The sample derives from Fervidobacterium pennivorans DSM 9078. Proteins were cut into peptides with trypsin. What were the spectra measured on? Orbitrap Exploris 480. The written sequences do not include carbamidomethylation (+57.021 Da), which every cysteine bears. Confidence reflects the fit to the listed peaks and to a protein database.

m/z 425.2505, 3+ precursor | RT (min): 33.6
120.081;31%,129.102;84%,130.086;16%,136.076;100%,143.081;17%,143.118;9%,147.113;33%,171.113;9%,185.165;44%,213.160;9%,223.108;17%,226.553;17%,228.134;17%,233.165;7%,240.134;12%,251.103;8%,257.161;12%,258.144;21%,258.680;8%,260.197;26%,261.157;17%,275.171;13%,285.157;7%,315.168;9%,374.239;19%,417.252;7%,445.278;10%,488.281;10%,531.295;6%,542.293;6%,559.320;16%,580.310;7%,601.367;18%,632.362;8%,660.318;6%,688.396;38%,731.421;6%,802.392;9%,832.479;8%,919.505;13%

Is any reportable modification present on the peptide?
The answer is no.

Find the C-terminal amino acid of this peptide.
K, that is, lysine.

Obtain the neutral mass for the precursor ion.
(m/z − 1.00728) × 3 = 1272.730 Da.

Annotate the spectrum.
y1-H2O = 129.102, y1-NH3 = 130.086, y1 = 147.113, a2 = 185.165, b2 = 213.160, y2 = 260.197, y10++ = 531.295, y5 = 632.362, y7 = 832.479, y8 = 919.505

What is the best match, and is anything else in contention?
LVAASTVEKDIK
Match probability: 0.99

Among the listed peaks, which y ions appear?
y1, y2, y5, y7, y8 and y10.

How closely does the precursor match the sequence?
The theoretical value, m/z 425.2502, yields a relative error of +0.6 ppm.

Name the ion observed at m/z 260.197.
m/z: 260.197 | Ion: y2 | Description: the last 2 residues (IK), charge 1+